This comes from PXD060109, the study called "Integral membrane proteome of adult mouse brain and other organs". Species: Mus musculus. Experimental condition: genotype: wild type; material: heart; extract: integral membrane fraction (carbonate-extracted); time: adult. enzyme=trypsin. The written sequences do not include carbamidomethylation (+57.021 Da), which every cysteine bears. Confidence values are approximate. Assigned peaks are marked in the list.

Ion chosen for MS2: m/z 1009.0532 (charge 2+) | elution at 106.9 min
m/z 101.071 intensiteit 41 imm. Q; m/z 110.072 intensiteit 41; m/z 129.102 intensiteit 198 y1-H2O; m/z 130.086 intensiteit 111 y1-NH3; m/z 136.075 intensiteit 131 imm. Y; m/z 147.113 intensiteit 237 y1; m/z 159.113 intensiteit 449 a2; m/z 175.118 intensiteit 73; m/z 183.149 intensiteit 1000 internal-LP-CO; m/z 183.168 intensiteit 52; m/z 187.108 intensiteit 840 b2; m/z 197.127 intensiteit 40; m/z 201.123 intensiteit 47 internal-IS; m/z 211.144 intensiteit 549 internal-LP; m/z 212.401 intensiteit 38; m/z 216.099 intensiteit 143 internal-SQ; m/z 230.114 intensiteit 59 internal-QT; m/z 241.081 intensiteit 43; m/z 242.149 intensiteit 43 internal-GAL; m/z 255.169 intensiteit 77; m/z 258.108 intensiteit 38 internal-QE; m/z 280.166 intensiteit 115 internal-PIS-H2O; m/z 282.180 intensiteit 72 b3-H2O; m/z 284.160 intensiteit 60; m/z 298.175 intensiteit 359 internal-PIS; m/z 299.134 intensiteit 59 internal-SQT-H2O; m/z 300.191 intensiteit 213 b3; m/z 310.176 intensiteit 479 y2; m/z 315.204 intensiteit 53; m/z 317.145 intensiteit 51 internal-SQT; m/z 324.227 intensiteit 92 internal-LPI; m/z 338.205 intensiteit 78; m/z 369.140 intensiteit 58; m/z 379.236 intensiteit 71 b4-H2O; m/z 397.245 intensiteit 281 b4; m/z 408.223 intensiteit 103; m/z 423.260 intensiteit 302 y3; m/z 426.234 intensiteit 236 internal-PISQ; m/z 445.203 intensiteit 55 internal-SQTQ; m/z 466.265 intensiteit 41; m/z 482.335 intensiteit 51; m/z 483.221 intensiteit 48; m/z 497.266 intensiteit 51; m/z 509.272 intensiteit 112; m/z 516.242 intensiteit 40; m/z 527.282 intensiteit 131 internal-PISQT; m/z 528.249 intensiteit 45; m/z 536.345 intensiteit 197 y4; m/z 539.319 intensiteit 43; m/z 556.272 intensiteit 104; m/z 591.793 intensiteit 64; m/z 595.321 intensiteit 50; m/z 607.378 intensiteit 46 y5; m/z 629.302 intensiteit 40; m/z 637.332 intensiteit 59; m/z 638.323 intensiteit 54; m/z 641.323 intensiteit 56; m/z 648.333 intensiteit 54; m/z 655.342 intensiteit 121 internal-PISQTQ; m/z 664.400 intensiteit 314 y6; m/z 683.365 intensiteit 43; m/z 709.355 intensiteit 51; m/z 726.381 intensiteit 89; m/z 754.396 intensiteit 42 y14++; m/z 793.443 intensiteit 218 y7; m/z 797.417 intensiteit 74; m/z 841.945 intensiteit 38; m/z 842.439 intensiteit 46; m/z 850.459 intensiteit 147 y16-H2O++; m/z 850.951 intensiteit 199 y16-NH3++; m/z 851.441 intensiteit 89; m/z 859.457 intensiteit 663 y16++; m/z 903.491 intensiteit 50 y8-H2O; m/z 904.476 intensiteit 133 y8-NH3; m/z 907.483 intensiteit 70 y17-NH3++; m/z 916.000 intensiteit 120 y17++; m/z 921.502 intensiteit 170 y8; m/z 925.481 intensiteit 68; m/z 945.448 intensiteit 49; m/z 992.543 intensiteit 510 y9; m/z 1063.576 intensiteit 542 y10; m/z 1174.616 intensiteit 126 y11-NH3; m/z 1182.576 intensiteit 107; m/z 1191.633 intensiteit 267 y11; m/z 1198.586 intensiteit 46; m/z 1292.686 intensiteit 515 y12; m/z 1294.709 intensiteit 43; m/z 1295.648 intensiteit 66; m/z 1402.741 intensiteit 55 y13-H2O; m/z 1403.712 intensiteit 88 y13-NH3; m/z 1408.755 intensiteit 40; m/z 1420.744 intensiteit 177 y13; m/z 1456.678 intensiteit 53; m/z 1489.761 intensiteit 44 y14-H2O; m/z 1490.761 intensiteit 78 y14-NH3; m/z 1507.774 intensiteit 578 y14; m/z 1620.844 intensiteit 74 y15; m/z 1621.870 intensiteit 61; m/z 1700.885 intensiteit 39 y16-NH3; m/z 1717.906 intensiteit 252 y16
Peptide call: SVLPISQTQAAQEGALLYK
Match probability: 0.99
Modifications: none | Monoisotopic mass: 2016.0892 Da | Bonds covered: 17 of 18 | Protein match: Protein 4.2 (Epb42, P49222) | Species: Mus musculus | Neutral mass: 2016.092 Da | Order not shown by the fragments: S1-V2